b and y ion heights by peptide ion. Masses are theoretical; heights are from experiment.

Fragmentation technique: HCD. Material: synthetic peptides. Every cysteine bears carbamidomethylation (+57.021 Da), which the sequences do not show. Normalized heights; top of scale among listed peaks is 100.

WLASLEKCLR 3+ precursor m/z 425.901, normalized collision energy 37
mz=175.119 int=41 <y(1)>
mz=288.203 int=18 <y(2)>
mz=288.668 int=9 <y(4)++>
mz=300.171 int=3 <b(2)>
mz=353.189 int=6 <y(5)++>
mz=409.731 int=19 <y(6)++>
mz=448.234 int=78 <y(3)>
mz=453.247 int=31 <y(7)++>
mz=458.240 int=5 <b(4)>
mz=488.766 int=19 <y(8)++>
mz=545.308 int=3 <y(9)++>
mz=576.329 int=100 <y(4)>
mz=705.371 int=97 <y(5)>
mz=818.455 int=30 <y(6)>
mz=905.487 int=46 <y(7)>
mz=976.524 int=16 <y(8)>

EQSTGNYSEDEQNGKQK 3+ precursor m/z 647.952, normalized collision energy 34
mz=147.113 int=12 <y(1)>
mz=258.108 int=26 <b(2)>
mz=460.288 int=28 <y(4)>
mz=574.331 int=23 <y(5)>
mz=581.770 int=25 <y(10)++>
mz=663.302 int=31 <y(11)++>
mz=720.323 int=37 <y(12)++>
mz=748.834 int=100 <y(13)++>
mz=799.358 int=33 <y(14)++>
mz=842.874 int=72 <y(15)++>
mz=946.459 int=36 <y(8)>
mz=1075.501 int=21 <y(9)>
mz=1162.533 int=48 <y(10)>

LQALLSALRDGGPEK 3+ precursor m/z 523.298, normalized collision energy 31
mz=147.113 int=8 <y(1)>
mz=187.108 int=4 <y(3)++>
mz=242.150 int=27 <b(2)>
mz=276.155 int=1 <y(2)>
mz=313.187 int=11 <b(3)>
mz=373.208 int=3 <y(3)>
mz=379.693 int=1 <y(7)++>
mz=426.271 int=1 <b(4)>
mz=430.230 int=1 <y(4)>
mz=436.235 int=1 <y(8)++>
mz=471.754 int=3 <y(9)++>
mz=487.251 int=10 <y(5)>
mz=515.270 int=19 <y(10)++>
mz=571.812 int=29 <y(11)++>
mz=628.354 int=24 <y(12)++>
mz=663.872 int=100 <y(13)++>
mz=727.902 int=14 <y(14)++>
mz=758.379 int=3 <y(7)>
mz=871.463 int=4 <y(8)>
mz=942.500 int=5 <y(9)>
mz=1029.532 int=15 <y(10)>
mz=1142.616 int=7 <y(11)>
mz=1255.700 int=1 <y(12)>

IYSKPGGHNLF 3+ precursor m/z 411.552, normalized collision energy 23
mz=166.086 int=100 <y(1)>
mz=277.155 int=7 <b(2)>
mz=371.188 int=3 <y(7)++>
mz=420.722 int=5 <b(8)++>
mz=435.235 int=2 <y(8)++>
mz=477.743 int=46 <b(9)++>
mz=478.751 int=33 <y(9)++>
mz=534.285 int=13 <b(10)++>
mz=560.283 int=92 <y(10)++>
mz=741.368 int=33 <y(7)>

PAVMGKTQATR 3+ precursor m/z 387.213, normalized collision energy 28
mz=169.097 int=46 <b(2)>
mz=175.119 int=16 <y(1)>
mz=268.166 int=10 <b(3)>
mz=288.659 int=9 <y(5)++>
mz=347.204 int=22 <y(3)>
mz=381.217 int=34 <y(7)++>
mz=446.737 int=100 <y(8)++>
mz=475.262 int=28 <y(4)>
mz=496.271 int=66 <y(9)++>
mz=531.790 int=87 <y(10)++>
mz=576.310 int=39 <y(5)>
mz=761.426 int=54 <y(7)>
mz=892.467 int=17 <y(8)>

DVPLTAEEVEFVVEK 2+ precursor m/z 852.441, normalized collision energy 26
mz=147.113 int=3 <y(1)>
mz=215.103 int=4 <b(2)>
mz=276.155 int=5 <y(2)>
mz=312.155 int=7 <b(3)>
mz=375.224 int=7 <y(3)>
mz=425.239 int=3 <b(4)>
mz=474.292 int=3 <y(4)>
mz=526.287 int=3 <b(5)>
mz=621.361 int=4 <y(5)>
mz=745.393 int=100 <y(13)++>
mz=750.403 int=6 <y(6)>
mz=849.472 int=6 <y(7)>
mz=954.478 int=1 <b(9)>
mz=978.514 int=9 <y(8)>
mz=1107.557 int=14 <y(9)>
mz=1178.594 int=15 <y(10)>
mz=1279.642 int=26 <y(11)>
mz=1392.726 int=4 <y(12)>
mz=1489.778 int=7 <y(13)>

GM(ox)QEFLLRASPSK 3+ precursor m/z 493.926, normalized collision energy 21
mz=147.113 int=1 <y(1)>
mz=205.064 int=18 <b(2)>
mz=323.188 int=2 <y(6)++>
mz=331.198 int=1 <y(3)>
mz=333.123 int=3 <b(3)>
mz=379.730 int=3 <y(7)++>
mz=418.230 int=1 <y(4)>
mz=436.272 int=5 <y(8)++>
mz=462.165 int=1 <b(4)>
mz=489.267 int=2 <y(5)>
mz=496.255 int=1 <b(8)++>
mz=509.806 int=12 <y(9)++>
mz=574.327 int=19 <y(10)++>
mz=609.234 int=1 <b(5)>
mz=638.356 int=100 <y(11)++>
mz=645.368 int=1 <y(6)>
mz=667.332 int=1 <b(12)++>
mz=711.874 int=1 <y(12)++>
mz=722.318 int=1 <b(6)>
mz=835.402 int=1 <b(7)>
mz=1018.604 int=1 <y(9)>

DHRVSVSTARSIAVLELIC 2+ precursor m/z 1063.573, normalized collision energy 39
mz=179.048 int=39 <y(1)>
mz=253.093 int=22 <b(2)>
mz=292.133 int=12 <y(2)>
mz=409.194 int=9 <b(3)>
mz=555.294 int=4 <b(10)++>
mz=598.810 int=2 <b(11)++>
mz=647.343 int=3 <y(5)>
mz=690.871 int=3 <b(13)++>
mz=694.363 int=2 <b(6)>
mz=796.947 int=4 <b(15)++>
mz=861.468 int=18 <b(16)++>
mz=918.010 int=8 <b(17)++>
mz=937.530 int=5 <y(17)++>
mz=974.552 int=3 <b(18)++>
mz=1006.060 int=100 <y(18)++>
mz=1432.783 int=5 <y(13)>
mz=1531.851 int=4 <y(14)>
mz=1618.883 int=6 <y(15)>
mz=1717.952 int=9 <y(16)>

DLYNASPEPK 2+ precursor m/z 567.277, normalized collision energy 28
mz=147.113 int=49 <y(1)>
mz=229.118 int=72 <b(2)>
mz=244.166 int=57 <y(2)>
mz=392.182 int=14 <b(3)>
mz=453.222 int=39 <y(8)++>
mz=470.261 int=42 <y(4)>
mz=557.293 int=63 <y(5)>
mz=577.262 int=10 <b(5)>
mz=628.330 int=59 <y(6)>
mz=742.373 int=89 <y(7)>
mz=905.436 int=100 <y(8)>

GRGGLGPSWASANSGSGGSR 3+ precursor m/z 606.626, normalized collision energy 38
mz=175.119 int=18 <y(1)>
mz=214.130 int=5 <b(2)>
mz=262.151 int=2 <y(2)>
mz=298.169 int=9 <b(7)++>
mz=319.172 int=9 <y(3)>
mz=328.173 int=4 <b(4)>
mz=341.685 int=2 <b(8)++>
mz=376.194 int=20 <y(4)>
mz=434.725 int=3 <b(9)++>
mz=441.257 int=15 <b(5)>
mz=463.226 int=22 <y(5)>
mz=498.278 int=70 <b(6)>
mz=520.247 int=60 <y(6)>
mz=595.331 int=6 <b(7)>
mz=606.299 int=2 <b(13)++>
mz=607.279 int=88 <y(7)>
mz=682.363 int=96 <b(8)>
mz=721.322 int=96 <y(8)>
mz=774.363 int=2 <y(17)++>
mz=792.359 int=43 <y(9)>
mz=868.442 int=22 <b(9)>
mz=879.391 int=100 <y(10)>
mz=939.480 int=13 <b(10)>
mz=950.429 int=41 <y(11)>
mz=1026.512 int=5 <b(11)>
mz=1097.549 int=2 <b(12)>
mz=1136.508 int=6 <y(12)>
mz=1223.540 int=2 <y(13)>